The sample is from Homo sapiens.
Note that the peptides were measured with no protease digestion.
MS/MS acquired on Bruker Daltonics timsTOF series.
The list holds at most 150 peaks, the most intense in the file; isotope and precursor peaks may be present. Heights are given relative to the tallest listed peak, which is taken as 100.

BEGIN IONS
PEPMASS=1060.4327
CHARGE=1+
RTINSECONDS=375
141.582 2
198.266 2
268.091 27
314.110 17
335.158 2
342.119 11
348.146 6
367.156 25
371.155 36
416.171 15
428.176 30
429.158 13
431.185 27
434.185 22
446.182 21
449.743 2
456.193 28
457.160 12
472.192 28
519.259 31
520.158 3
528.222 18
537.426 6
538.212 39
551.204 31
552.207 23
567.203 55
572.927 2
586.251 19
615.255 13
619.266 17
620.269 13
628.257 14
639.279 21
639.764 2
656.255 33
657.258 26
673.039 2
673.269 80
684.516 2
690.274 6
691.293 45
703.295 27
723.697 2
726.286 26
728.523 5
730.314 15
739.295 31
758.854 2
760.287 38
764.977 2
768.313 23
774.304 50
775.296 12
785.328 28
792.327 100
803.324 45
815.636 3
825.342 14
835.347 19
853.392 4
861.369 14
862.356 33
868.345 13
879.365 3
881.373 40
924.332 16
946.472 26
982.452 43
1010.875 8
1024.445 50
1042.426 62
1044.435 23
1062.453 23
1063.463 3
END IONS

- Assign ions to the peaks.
  528.222 y5; 615.255 y6 +S; 803.324 y8 +TS; 446.182 b4; 792.327 b8; 879.365 b9 +S; 785.328 y8-H2O; 673.269 b7-H2O; 774.304 b8-H2O; 775.296 b8-NH3; 1042.426 parent-H2O

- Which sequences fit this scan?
  QETSSSATSY, near certain, 99%

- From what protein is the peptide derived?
  Exocyst complex component 7 (EXOC7, Q9UPT5), residues 527 to 536.

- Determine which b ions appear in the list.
  b4, b8 and b9.